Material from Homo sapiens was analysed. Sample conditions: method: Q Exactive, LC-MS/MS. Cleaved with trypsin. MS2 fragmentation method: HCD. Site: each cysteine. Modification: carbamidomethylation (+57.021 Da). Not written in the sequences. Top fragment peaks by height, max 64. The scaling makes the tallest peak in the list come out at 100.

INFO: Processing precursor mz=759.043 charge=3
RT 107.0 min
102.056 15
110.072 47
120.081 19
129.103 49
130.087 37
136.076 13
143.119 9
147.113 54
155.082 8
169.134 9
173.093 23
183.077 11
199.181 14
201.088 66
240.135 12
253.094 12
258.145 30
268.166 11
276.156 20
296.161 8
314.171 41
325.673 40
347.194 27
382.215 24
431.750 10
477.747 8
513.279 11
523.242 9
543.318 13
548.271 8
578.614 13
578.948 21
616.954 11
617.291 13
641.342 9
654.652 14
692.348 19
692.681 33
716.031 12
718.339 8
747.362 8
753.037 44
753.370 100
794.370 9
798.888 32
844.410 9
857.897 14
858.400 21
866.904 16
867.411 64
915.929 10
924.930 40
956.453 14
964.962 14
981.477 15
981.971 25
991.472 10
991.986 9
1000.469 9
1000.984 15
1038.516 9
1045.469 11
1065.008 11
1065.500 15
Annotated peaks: 147.113: y1 +K, 276.156: y2 +E, 347.194: y3 +A, 543.318: y5 +PV, 798.888: y15(2+), 867.411: y16(2+) +H, 924.930: y17(2+) +D, 981.477: y18(2+) +I, 654.652: y18(3+), 692.348: y19(3+) +L, 201.088: b2 +EA, 314.171: b3 +L, 866.904: b16(2+), 964.962: b18(2+) +PV, 1065.008: b20(2+) +AE, 129.103: y1-18, 130.087: y1-17, 258.145: y2-18, 915.929: y17-18(2+), 183.077: b2-18, 296.161: b3-18, 857.897: b16-18(2+), 956.453: b18-17(2+), 991.472: b19-18(2+), 102.056: a1, 173.093: a2, 753.037: precursor-18(3+), 753.370: precursor-17(3+), 253.094: int(DH), 268.166: int(PVA), 110.072: Imm-H, 120.081: Imm-F, 692.681: y19(3+) 13C, 858.400: b16-18(2+) 13C, 981.971: y18(2+) 13C
Ranking:
1. EALIDHGEEFSGRGSFPVAEK: 99%
Modifications: none; Molecular formula: C100H151N27O34; Matched intensity: 73%; Source protein: Cytochrome P450 2C18 (CYP2C18, P33260); Location: 85-105; Measured neutral mass: 2274.107 Da; Stretches of unproven order: E1-A2, G7-F16, P17-V18